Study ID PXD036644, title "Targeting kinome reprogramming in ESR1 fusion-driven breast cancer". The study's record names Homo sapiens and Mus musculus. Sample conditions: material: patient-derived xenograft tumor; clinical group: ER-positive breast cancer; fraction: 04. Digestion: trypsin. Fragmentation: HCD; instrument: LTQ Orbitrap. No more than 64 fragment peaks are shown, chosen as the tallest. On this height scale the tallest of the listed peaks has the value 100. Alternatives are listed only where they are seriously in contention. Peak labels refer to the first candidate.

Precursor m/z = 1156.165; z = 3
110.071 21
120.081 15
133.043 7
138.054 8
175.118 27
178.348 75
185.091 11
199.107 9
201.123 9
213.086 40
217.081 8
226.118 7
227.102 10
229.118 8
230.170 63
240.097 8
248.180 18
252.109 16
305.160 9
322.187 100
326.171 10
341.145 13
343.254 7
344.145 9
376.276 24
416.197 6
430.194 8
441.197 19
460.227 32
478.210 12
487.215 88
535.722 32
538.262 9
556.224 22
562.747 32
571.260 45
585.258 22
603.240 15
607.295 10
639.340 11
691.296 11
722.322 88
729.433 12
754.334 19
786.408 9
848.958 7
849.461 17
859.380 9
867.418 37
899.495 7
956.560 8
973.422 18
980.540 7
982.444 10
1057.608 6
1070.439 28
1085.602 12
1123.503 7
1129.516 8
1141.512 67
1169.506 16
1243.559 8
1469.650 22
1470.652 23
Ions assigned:
ion	m/z
y1	175.118
y2	322.187
y4	538.262
y6	754.334
y7	867.418
y8	982.444
y9	1129.516
y10	1243.559
y12	1469.650
b2	460.227
b3	607.295
b4	722.322
b5	859.380
b5^2+	430.194
b7	1070.439
b7^2+	535.722
b8	1169.506
b8^2+	585.258
b10^2+	691.296
y2-NH3	305.160
a8	1141.512
PD-CO internal	185.091
PE-CO internal	199.107
IS internal	201.123
PD internal	213.086
SE internal	217.081
PE internal	227.102
DI internal	229.118
PDI internal	326.171
PEN internal	341.145
DID internal	344.145
PDID internal	441.197
PDIDD internal	556.224
PENFD internal	603.240
imm H	110.071
imm F	120.081
imm C(cam)	133.043
tag ion	230.170
y12 isotope	1470.652
Possible sequences:
#1 (tmt)-DDFDHD(-h2o)NVPDIDDIC(cam)PENFDISETDFR, 0.80
#2 (tmt)-DDFDHND(-h2o)VPDIDDIC(cam)PENFDISETDFR, 0.05
Precursor neutral mass: 3465.473 Da